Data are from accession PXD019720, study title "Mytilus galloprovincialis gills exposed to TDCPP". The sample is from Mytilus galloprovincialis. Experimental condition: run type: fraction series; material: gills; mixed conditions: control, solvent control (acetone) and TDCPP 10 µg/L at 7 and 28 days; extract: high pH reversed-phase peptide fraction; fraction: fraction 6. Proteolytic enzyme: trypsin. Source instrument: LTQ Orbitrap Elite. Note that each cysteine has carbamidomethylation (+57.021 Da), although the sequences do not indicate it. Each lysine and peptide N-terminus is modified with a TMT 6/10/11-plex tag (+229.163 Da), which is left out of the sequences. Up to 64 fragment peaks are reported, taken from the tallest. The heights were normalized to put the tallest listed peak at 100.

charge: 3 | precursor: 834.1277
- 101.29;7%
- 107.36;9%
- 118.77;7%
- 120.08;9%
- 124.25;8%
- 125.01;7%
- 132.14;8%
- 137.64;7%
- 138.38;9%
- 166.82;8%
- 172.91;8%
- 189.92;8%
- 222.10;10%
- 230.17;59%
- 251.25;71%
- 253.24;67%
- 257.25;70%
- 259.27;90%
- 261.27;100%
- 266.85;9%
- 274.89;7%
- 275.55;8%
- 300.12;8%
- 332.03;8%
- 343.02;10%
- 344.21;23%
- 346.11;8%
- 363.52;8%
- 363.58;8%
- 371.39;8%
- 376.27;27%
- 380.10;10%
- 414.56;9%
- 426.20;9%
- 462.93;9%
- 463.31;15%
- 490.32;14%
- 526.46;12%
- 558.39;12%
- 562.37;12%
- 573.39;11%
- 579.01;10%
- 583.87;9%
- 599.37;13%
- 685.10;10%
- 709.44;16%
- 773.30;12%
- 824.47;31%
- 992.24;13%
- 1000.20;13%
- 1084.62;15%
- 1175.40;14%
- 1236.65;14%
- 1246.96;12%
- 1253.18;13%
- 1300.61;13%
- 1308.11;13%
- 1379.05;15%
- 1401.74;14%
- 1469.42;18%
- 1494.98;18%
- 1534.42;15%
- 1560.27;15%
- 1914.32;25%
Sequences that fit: {"NPDKWSTEFIDFVSK": "highly likely, 90%"}
Formula: C108[13C]12H181N22[15N]3O32
Error: -0.2 ppm
Matched intensity: 19%
Cleavages seen: 8 of 14
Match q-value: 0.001
Protein: non-specific serine/threonine protein kinase (MGAL_10B033857, A0A8B6EM96)
Protein positions: 252-266
Species: Mytilus galloprovincialis
Stretches of unproven order: P2-W5, S6-E8, F9-I10
Explained peaks:
m/z 120.08: immonium F
m/z 230.17: whole tag
m/z 344.21: b1+
m/z 376.27: y1+
m/z 463.31: y2+
m/z 562.37: y3+
m/z 709.44: y4+
m/z 824.47: y5+
m/z 1084.62: y7+
m/z 1401.74: y10+